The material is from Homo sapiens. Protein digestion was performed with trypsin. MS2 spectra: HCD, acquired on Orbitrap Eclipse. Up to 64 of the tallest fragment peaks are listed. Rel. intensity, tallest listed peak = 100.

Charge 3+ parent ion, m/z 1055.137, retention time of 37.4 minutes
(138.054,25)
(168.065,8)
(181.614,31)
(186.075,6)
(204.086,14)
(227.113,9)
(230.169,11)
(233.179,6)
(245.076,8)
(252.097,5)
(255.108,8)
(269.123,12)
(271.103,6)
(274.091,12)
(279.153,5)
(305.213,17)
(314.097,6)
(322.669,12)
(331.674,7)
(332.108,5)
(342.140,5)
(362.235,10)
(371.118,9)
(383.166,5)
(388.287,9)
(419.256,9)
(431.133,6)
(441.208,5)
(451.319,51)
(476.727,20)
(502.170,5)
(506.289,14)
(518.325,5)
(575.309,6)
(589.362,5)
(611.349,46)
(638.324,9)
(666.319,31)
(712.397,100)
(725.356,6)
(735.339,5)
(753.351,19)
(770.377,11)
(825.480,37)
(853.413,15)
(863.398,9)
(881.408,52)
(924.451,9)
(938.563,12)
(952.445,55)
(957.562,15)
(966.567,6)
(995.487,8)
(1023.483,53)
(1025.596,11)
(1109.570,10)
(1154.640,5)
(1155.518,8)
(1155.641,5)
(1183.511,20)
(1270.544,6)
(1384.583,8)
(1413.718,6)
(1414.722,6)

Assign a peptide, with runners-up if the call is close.
[TMTpro]-GGSC[Carbamidomethyl]SQAAC[Carbamidomethyl]SNS[Phospho]AQGSDESLITC[Carbamidomethyl]K[TMTpro] (90%) or [TMTpro]-GGSC[Carbamidomethyl]SQAAC[Carbamidomethyl]SNSAQGS[Phospho]DESLITC[Carbamidomethyl]K[TMTpro] (10%)

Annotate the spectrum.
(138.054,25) unknown
(168.065,8) unknown
(181.614,31) unknown
(186.075,6) unknown
(204.086,14) unknown
(227.113,9) unknown
(230.169,11) unknown
(233.179,6) unknown
(245.076,8) internal-DE
(252.097,5) unknown
(255.108,8) unknown
(269.123,12) unknown
(271.103,6) unknown
(274.091,12) unknown
(279.153,5) unknown
(305.213,17) whole tag
(314.097,6) internal-SDE-H2O
(322.669,12) unknown
(331.674,7) unknown
(332.108,5) internal-SDE
(342.140,5) unknown
(362.235,10) b1
(371.118,9) unknown
(383.166,5) unknown
(388.287,9) unknown
(419.256,9) b2
(431.133,6) unknown
(441.208,5) unknown
(451.319,51) y1
(476.727,20) unknown
(502.170,5) unknown
(506.289,14) b3
(518.325,5) unknown
(575.309,6) unknown
(589.362,5) unknown
(611.349,46) y2
(638.324,9) a4
(666.319,31) b4
(712.397,100) y3
(725.356,6) a5
(735.339,5) b5-H2O
(753.351,19) b5
(770.377,11) unknown
(825.480,37) y4
(853.413,15) a6
(863.398,9) b6-H2O
(881.408,52) b6
(924.451,9) a7
(938.563,12) y5
(952.445,55) b7
(957.562,15) unknown
(966.567,6) unknown
(995.487,8) a8
(1023.483,53) b8
(1025.596,11) y6
(1109.570,10) unknown
(1154.640,5) y7
(1155.518,8) a9
(1155.641,5) y7 isotope
(1183.511,20) b9
(1270.544,6) b10
(1384.583,8) b11
(1413.718,6) y10
(1414.722,6) y10 isotope

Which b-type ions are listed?
b1, b2, b3, b4, b5, b6, b7, b8, b9, b10 and b11.

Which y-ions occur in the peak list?
y1, y2, y3, y4, y5, y6, y7 and y10.

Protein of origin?
HLA class I histocompatibility antigen, C alpha chain (HLA-C, P10321), residues 342 to 365.

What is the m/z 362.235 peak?
m/z 362.235 is b1: the first residue (G), charge 1+.